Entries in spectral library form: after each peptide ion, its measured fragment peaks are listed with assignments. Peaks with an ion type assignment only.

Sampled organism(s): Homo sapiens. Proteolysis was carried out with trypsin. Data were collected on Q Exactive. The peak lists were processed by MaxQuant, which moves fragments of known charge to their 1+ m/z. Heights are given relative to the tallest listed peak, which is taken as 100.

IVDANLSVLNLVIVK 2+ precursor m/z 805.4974
mz: 147.112, int: 17 y1
mz: 159.076, int: 4 internal DA-CO
mz: 183.113, int: 5 internal LS-H2O
mz: 185.164, int: 51 a2
mz: 187.070, int: 7 internal DA
mz: 201.122, int: 5 internal LS
mz: 213.158, int: 26 b2
mz: 228.133, int: 7 internal NL
mz: 246.179, int: 9 y2
mz: 299.169, int: 5 internal ANL
mz: 301.112, int: 25 internal DAN
mz: 327.202, int: 4 internal VLN
mz: 328.185, int: 47 b3
mz: 359.264, int: 16 y3
mz: 414.192, int: 16 internal DANL
mz: 440.285, int: 8 internal VLNL
mz: 458.331, int: 14 y4
mz: 513.267, int: 7 b5
mz: 571.416, int: 6 y5
mz: 685.453, int: 8 y6
mz: 713.371, int: 4 b7
mz: 798.540, int: 26 y7
mz: 897.614, int: 8 y8
mz: 984.640, int: 100 y9
mz: 1097.720, int: 22 y10
mz: 1211.764, int: 20 y11
mz: 1282.790, int: 6 y12
Chance of being right: 0.99